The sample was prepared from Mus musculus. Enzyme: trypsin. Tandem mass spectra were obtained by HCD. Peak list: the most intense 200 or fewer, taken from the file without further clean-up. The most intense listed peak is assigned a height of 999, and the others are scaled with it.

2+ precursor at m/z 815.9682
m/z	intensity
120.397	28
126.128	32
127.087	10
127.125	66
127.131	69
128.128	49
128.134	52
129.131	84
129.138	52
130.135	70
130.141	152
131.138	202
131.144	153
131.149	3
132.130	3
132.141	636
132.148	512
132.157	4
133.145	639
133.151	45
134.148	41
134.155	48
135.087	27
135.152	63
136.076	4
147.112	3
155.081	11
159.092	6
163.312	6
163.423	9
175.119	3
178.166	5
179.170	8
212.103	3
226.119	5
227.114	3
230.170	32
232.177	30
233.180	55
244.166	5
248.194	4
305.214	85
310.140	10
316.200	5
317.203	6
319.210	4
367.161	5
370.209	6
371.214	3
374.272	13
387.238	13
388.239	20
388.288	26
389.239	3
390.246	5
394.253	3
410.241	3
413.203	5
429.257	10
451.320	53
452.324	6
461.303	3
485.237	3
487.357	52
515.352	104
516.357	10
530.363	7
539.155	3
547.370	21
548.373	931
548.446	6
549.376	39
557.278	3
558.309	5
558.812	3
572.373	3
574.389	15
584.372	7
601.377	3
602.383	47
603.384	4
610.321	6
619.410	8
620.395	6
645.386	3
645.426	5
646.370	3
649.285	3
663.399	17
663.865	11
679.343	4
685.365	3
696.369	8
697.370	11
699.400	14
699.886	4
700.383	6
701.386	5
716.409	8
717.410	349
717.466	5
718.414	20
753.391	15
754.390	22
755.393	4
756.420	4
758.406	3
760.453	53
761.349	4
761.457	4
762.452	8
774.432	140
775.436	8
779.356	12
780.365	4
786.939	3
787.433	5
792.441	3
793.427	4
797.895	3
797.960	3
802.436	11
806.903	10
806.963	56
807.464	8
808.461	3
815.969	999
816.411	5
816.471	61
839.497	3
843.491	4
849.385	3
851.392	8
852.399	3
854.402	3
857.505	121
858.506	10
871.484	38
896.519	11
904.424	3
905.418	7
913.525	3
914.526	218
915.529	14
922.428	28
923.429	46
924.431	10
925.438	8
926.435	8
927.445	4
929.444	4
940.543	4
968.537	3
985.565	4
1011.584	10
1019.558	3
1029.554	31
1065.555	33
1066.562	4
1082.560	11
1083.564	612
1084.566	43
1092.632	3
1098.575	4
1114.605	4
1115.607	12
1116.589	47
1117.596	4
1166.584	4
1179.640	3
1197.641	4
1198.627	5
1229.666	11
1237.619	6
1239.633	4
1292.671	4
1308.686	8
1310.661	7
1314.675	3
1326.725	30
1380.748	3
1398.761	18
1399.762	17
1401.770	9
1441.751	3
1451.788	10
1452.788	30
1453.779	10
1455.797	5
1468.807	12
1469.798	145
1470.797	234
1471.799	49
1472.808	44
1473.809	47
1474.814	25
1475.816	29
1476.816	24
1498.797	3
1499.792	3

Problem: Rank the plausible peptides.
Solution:
#1 (tmtpro)-PLSDGPPDPK(tmtpro) - very strong

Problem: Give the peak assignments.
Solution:
- reporter ion, 126.13
- int GP-CO, 127.09
- reporter ion, 127.13
- reporter ion, 127.13
- reporter ion, 128.13
- reporter ion, 128.13
- reporter ion, 129.13
- reporter ion, 129.14
- reporter ion, 130.14
- reporter ion, 130.14
- reporter ion, 131.14
- reporter ion, 131.14
- reporter ion, 131.15
- reporter ion, 132.14
- reporter ion, 132.15
- reporter ion, 133.15
- reporter ion, 133.15
- reporter ion, 134.15
- reporter ion, 134.16
- reporter ion, 135.15
- int GP, 155.08
- tag ion, 305.21
- int PPD, 310.14
- int DGPP, 367.16
- a1, 374.27
- y5++, 429.26
- y1, 451.32
- y1 isotope, 452.32
- a2, 487.36
- b2, 515.35
- b2 isotope, 516.36
- y2-H2O, 530.36
- y2, 548.37
- y2 isotope, 549.38
- a3, 574.39
- b3-H2O, 584.37
- b3, 602.38
- b3 isotope, 603.38
- y3-H2O, 645.39
- y3-NH3, 646.37
- y3, 663.40
- b4-H2O, 699.40
- b4, 717.41
- b4 isotope, 718.41
- b5-H2O, 756.42
- y4, 760.45
- y4 isotope, 761.46
- b5, 774.43
- b5 isotope, 775.44
- prec-H2O++, 806.96
- prec-H2O++ isotope, 807.46
- prec++, 815.97
- prec++ isotope, 816.47
- y5-H2O, 839.50
- a6, 843.49
- y5, 857.51
- y5 isotope, 858.51
- b6, 871.48
- y6-H2O, 896.52
- y6, 914.53
- y6 isotope, 915.53
- a7, 940.54
- b7, 968.54
- y7, 1029.55
- b8-H2O, 1065.56
- b8-H2O isotope, 1066.56
- b8, 1083.56
- b8 isotope, 1084.57
- y8-H2O, 1098.58
- y8, 1116.59
- y8 isotope, 1117.60
- y9, 1229.67

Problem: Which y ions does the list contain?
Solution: y1, y2, y3, y4, y5, y6, y7, y8 and y9.

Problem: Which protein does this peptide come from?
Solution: Brefeldin A-inhibited guanine nucleotide-exchange protein 1 (Arfgef1, G3X9K3), residues 434 to 443.

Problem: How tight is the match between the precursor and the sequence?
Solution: That is an error of -0.3 ppm, since the calculated m/z is 815.9684.

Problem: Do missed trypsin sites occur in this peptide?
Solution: Missed cleavages: none.